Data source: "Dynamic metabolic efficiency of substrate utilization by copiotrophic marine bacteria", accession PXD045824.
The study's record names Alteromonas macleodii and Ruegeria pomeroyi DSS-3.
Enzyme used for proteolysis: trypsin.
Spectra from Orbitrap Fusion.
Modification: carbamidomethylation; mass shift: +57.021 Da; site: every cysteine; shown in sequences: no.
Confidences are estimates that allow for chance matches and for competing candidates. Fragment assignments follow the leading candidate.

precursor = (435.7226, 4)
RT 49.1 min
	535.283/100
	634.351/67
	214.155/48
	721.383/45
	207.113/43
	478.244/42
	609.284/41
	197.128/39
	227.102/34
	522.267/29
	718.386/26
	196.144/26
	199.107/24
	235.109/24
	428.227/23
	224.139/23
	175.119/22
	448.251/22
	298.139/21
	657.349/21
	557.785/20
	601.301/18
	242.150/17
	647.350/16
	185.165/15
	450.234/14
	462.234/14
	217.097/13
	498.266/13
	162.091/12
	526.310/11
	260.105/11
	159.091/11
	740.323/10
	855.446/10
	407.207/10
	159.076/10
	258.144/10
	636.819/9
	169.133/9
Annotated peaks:
| m/z | ion |
|---|---|
| 462.234 | y3 +WEK |
| 647.350 | y5 +GK |
| 718.386 | y6 +A |
| 855.446 | y7 +H |
| 428.227 | y7++ |
| 522.267 | y9++ +ST |
| 557.785 | y10++ +A |
| 601.301 | y11++ +S |
| 636.819 | y12++ +A |
| 242.150 | b2 +QI |
| 258.144 | y2-H2O |
| 224.139 | b2-H2O |
| 450.234 | b4-H2O |
| 609.284 | b6-NH3 |
| 214.155 | a2 |
| 298.139 | int. PEA |
| 159.091 | imm. W |
Possible identities:
1. QIPEASASTHAGKWEK	99%
Modified residues: none
Theoretical neutral mass: 1738.8638 Da
Precursor error: -1.5 ppm
Share of listed intensity explained: 36%
Bonds covered: 9 of 15
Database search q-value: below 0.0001
Species: Ruegeria pomeroyi
Measured neutral mass: 1738.861 Da
Stretches of unproven order: Q1-I2, P3-E4, S8-T9, G12-K13, W14-K16
Another precursor seems to contribute: FSVSATTR/2 at m/z 434.73, with y1 175.119, b2 235.109, y4 448.251, y5 535.283, y6 634.351, y7 721.383